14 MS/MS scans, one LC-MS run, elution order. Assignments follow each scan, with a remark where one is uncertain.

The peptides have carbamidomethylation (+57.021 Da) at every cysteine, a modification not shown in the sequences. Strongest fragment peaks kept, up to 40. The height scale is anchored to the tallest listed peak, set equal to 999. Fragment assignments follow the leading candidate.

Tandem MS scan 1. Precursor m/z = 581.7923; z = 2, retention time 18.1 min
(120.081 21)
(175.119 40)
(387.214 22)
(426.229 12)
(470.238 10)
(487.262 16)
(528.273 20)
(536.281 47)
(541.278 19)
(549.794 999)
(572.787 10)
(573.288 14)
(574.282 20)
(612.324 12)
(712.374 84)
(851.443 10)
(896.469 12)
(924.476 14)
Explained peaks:
175.119  y1 +R
487.262  y5
712.374  y7 +PQ
470.238  y5-NH3
851.443  y8-NH3
426.229  y8-NH3++
387.214  b3-CH4SO
612.324  b5-CH4SO
549.794  precursor-CH4SO++
572.787  precursor-H2O++
573.288  precursor-NH3++
120.081  Imm-F
Candidate sequences:
  FM[+15.9949]RPQPGSAR [0.90]
Modified residues: oxidation on M2
Explained intensity: 90%
Cleavages seen: 3 of 9
Residues whose order the peaks leave open: F1-R3, P4-Q5, P6-A9

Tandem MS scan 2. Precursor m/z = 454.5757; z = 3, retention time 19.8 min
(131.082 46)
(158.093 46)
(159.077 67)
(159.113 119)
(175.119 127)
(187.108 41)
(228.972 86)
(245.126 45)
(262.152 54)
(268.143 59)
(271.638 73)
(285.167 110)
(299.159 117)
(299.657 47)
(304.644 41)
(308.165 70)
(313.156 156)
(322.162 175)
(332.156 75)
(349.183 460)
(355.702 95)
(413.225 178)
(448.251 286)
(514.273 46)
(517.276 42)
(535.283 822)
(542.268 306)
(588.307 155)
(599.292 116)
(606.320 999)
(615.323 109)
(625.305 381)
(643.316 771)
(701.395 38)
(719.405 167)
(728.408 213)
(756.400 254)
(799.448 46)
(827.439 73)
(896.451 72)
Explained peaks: none made
Candidate sequences: none found

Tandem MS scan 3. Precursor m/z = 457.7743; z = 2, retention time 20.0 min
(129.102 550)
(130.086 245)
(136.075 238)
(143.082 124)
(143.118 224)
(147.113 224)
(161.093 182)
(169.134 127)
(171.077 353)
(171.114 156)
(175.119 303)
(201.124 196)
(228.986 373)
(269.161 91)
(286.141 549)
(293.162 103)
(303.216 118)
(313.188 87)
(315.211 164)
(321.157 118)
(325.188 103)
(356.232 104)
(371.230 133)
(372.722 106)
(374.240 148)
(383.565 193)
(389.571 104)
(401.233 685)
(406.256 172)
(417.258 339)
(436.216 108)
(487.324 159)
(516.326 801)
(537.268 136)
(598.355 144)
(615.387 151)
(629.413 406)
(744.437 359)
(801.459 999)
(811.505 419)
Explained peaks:
147.113  y1 +K
417.258  y3 +RN
629.413  y5 +VI
315.211  y5++
744.437  y6 +D
372.722  y6++
171.114  b2 +GI
286.141  b3 +D
129.102  y1-H2O
130.086  y1-NH3
143.118  a2
Candidate sequences:
  GIDVIRNK [0.45]

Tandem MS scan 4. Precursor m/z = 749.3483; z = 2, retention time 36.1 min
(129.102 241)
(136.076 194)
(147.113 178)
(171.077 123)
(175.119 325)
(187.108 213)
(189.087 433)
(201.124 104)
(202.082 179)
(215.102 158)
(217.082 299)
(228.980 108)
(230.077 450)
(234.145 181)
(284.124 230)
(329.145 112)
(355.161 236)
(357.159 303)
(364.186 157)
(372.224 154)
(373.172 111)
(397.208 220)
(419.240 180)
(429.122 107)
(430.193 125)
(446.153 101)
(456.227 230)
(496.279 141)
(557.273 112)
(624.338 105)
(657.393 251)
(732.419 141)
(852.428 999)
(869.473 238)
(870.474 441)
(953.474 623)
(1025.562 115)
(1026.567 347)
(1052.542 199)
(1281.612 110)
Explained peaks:
147.113  y1 +K
234.145  y2 +S
397.208  y3 +Y
496.279  y4 +V
624.338  y5 +Q
852.428  y7 +PM
953.474  y8 +T
1052.542  y9 +V
1281.612  y11 +DN
217.082  b2 +SE
446.153  b4 +DN
129.102  y1-H2O
429.122  b4-NH3
189.087  a2
201.124  int VT
202.082  int DN-CO
230.077  int DN
329.145  int DNV
357.159  int PMQ
430.193  int DNVT
456.227  int PMQV
136.076  Imm-Y
Candidate sequences:
  SEDNVTPMQVYSK [0.99]
Modified residues: none
Explained intensity: 61%
Cleavages seen: 9 of 12
Residues whose order the peaks leave open: S1-E2, D3-N4, P7-M8

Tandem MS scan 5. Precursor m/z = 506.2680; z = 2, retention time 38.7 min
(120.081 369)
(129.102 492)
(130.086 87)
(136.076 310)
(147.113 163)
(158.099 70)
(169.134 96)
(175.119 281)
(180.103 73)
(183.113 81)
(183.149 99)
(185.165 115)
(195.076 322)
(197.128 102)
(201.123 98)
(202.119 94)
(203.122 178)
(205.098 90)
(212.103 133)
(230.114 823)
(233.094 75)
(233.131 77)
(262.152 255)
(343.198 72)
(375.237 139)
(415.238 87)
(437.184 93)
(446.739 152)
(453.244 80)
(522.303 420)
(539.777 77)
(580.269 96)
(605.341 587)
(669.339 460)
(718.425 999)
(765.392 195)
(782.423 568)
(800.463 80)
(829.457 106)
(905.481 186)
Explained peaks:
175.119  y1 +R
262.152  y2 +S
375.237  y3 +L
522.303  y4 +F
669.339  y5 +M[+15.9949]
782.423  y6 +I
230.114  b2 +TQ
343.198  b3 +I
605.341  y5-CH4SO
718.425  y6-CH4SO
765.392  y6-NH3
446.739  y7-H2O++
212.103  b2-H2O
202.119  a2
183.113  int LS-H2O
201.123  int LS
120.081  Imm-F
Candidate sequences:
  TQIM[+15.9949]FLSR [0.99]
Modified residues: oxidation on M4
Explained intensity: 65%
Cleavages seen: 6 of 7
Residues whose order the peaks leave open: T1-Q2

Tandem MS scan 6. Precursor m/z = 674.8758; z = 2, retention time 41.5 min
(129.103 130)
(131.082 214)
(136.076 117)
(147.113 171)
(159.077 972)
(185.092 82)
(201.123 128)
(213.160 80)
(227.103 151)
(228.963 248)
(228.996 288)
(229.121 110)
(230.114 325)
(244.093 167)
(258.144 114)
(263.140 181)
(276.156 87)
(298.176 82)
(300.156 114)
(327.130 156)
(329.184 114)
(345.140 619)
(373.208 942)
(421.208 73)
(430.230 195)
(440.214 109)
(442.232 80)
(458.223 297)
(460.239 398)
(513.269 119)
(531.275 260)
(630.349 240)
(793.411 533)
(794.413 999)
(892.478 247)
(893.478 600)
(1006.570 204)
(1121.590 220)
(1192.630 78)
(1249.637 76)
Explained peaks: none made
Candidate sequences: not identified

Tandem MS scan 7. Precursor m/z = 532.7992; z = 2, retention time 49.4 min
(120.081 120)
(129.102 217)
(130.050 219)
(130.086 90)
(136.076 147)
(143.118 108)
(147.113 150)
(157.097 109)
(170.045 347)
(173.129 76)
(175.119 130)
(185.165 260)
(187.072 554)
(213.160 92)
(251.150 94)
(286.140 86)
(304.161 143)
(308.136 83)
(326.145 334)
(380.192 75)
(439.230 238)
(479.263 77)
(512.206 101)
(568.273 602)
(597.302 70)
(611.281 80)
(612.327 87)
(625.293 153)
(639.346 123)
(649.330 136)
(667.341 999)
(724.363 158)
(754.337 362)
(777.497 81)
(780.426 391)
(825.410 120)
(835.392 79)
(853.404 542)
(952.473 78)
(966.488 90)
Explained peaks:
147.113  y1 +K
777.497  y7
129.102  y1-H2O
130.086  y1-NH3
Candidate sequences:
  [+42.0106]-MNPVHILAK [0.90]
Modified residues: acetylation on the N-terminus
Explained intensity: 7%
Cleavages seen: 2 of 8
Residues whose order the peaks leave open: M1-N2, P3-A8

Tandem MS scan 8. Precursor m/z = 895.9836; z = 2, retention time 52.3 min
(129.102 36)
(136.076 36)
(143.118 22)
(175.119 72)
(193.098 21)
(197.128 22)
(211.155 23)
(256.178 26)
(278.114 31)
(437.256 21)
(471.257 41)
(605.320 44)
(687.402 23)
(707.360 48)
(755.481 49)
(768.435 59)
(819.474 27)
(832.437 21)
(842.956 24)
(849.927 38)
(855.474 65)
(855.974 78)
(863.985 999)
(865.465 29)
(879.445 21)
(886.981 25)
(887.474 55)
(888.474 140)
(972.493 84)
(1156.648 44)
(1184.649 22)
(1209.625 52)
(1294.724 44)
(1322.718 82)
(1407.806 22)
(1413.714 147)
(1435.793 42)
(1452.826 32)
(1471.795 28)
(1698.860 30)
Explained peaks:
175.119  y1 +R
819.474  y7
256.178  b2 +RV
972.493  b9
1184.649  b11 +LV
755.481  y7-CH4SO
1471.795  y14-CH4SO
1413.714  b13-NH3
707.360  b13-NH3++
1156.648  a11
863.985  precursor-CH4SO++
886.981  precursor-H2O++
887.474  precursor-NH3++
136.076  Imm-Y
Candidate sequences:
  RVPYANVGDLVM[+15.9949]VSVR [0.90]
Modified residues: oxidation on M12
Explained intensity: 61%
Cleavages seen: 4 of 15
Residues whose order the peaks leave open: R1-V2, P3-D9, L10-V11, M12-V15

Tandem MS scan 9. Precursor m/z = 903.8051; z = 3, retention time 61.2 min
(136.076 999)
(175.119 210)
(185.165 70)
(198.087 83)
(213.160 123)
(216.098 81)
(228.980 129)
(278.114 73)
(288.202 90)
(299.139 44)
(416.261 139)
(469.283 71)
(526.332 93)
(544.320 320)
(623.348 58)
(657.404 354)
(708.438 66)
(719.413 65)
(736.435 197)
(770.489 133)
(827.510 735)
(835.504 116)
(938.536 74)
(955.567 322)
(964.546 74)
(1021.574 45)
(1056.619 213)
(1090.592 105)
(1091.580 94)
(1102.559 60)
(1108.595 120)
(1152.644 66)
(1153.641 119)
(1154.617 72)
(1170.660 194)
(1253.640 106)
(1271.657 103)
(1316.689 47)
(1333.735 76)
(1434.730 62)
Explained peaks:
175.119  y1 +R
288.202  y2 +L
416.261  y3 +Q
544.320  y4 +Q
657.404  y5 +L
770.489  y6 +L
827.510  y7 +G
955.567  y8 +Q
1056.619  y9 +T
1170.660  y10 +N
213.160  b2 +VL
938.536  y8-NH3
1152.644  y10-H2O
1153.641  y10-NH3
1316.689  y11-NH3
623.348  b6-CH4SO
736.435  b7-CH4SO
835.504  b8-CH4SO
964.546  b9-CH4SO
1021.574  b10-CH4SO
185.165  a2
198.087  int NT-H2O
216.098  int NT
278.114  int YN
136.076  Imm-Y
Candidate sequences:
  VLVNM[+15.9949]NLVEGQYYNTQGLLQQLR [0.99]
Modified residues: oxidation on M5
Explained intensity: 80%
Cleavages seen: 11 of 22
Residues whose order the peaks leave open: V1-L2, V3-Y13

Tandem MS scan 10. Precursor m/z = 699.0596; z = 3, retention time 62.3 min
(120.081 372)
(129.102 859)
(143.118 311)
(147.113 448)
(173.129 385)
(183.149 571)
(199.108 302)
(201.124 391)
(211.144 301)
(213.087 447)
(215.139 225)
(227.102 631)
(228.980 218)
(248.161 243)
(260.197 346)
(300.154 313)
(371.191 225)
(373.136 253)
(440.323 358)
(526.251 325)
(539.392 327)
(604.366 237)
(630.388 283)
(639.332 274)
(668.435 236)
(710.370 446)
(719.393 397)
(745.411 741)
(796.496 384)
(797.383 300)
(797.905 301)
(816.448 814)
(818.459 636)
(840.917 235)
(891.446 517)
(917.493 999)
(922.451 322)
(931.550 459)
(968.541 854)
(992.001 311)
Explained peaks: none made
Candidate sequences: no confident match

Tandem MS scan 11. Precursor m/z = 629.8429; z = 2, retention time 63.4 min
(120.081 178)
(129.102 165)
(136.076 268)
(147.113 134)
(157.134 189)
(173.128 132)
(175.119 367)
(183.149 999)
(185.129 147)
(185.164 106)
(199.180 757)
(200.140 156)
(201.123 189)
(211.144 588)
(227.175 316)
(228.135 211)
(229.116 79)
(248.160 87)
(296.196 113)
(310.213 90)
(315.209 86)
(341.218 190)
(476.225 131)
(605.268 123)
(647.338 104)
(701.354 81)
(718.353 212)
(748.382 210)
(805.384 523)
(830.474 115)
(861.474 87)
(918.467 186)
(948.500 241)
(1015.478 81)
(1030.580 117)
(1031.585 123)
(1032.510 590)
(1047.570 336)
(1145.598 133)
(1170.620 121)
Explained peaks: none made
Candidate sequences: none found

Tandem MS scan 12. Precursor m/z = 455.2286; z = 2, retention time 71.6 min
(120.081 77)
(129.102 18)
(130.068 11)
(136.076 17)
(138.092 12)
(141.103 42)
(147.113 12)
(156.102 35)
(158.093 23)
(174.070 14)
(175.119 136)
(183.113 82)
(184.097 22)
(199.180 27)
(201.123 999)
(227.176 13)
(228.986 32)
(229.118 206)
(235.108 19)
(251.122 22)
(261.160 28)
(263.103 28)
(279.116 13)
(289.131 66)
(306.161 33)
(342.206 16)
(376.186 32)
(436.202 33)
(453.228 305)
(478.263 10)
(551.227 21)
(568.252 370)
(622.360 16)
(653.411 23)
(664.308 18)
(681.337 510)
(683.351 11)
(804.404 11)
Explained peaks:
175.119  y1 +R
306.161  y2 +M
453.228  y3 +F
568.252  y4 +D
681.337  y5 +L
229.118  b2 +DL
342.206  b3 +L
158.093  y1-NH3
289.131  y2-NH3
436.202  y3-NH3
551.227  y4-NH3
664.308  y5-NH3
201.123  a2
199.180  int LL-CO
227.176  int LL
235.108  int DF-CO
251.122  int FM-CO
263.103  int DF
279.116  int FM
376.186  int LDF
120.081  Imm-F
Candidate sequences:
  DLLDFMR [0.85]
Modified residues: none
Explained intensity: 88%
Cleavages seen: 5 of 6
Residues whose order the peaks leave open: D1-L2

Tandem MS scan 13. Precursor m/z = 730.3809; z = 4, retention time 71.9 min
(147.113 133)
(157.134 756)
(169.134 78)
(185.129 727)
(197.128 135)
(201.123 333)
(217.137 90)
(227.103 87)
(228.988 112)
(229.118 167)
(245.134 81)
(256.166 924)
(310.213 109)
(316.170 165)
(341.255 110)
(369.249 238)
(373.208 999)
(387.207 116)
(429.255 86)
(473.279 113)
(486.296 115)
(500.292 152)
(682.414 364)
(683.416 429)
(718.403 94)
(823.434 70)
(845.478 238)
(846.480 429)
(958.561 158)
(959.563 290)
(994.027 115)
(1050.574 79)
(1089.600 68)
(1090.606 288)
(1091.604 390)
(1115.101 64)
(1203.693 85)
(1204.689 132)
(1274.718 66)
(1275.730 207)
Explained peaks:
147.113  y1 +K
373.208  y10+++
823.434  y15++
994.027  y18++ +DLL
1050.574  y19++ +L
229.118  b2 +DI
201.123  a2
316.170  int IMA
429.255  int IMAL
Candidate sequences:
  DIMALM[+15.9949]QLDLLDVADKEGRPLPYSAK [0.35]
  DIM[+15.9949]ALMQLDLLDVADKEGRPLPYSAK [0.25]
The peaks do not settle the modification site.
Probably mixed in: AIALMLYPVIPEK, 2+, precursor 729.43. Ions: b2 185.129, b3 256.166, b4 369.249, y4 486.296, b5 500.292, y6 682.414, y7 845.478, y8 958.561, y9 1089.600

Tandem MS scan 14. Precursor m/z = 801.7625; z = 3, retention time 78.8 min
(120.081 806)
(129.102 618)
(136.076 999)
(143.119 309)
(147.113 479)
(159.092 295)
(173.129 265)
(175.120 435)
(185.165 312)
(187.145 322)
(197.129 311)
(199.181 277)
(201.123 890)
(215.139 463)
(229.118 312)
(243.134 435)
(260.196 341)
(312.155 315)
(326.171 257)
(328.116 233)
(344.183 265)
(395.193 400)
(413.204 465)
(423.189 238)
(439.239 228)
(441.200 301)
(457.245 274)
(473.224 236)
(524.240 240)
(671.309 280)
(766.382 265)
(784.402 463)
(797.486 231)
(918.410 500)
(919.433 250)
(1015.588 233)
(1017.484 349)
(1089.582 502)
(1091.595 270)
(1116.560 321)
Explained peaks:
147.113  y1 +K
918.410  y7
1017.484  y8 +V
1116.560  y9 +V
229.118  b2 +DI
1089.582  b9
129.102  y1-H2O
201.123  a2
136.076  Imm-Y
Candidate sequences:
  DIIKYVLEDVVVVYQESYTK [0.90]
Modified residues: none
Explained intensity: 33%
Cleavages seen: 6 of 19
Residues whose order the peaks leave open: D1-I2, I3-D9, Y14-T19

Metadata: Recorded for this sample: organism: Metallosphaera javensis; material: whole cells; treatment: none (host monoculture). Protease used: trypsin. These are HCD spectra acquired on Orbitrap Exploris 480.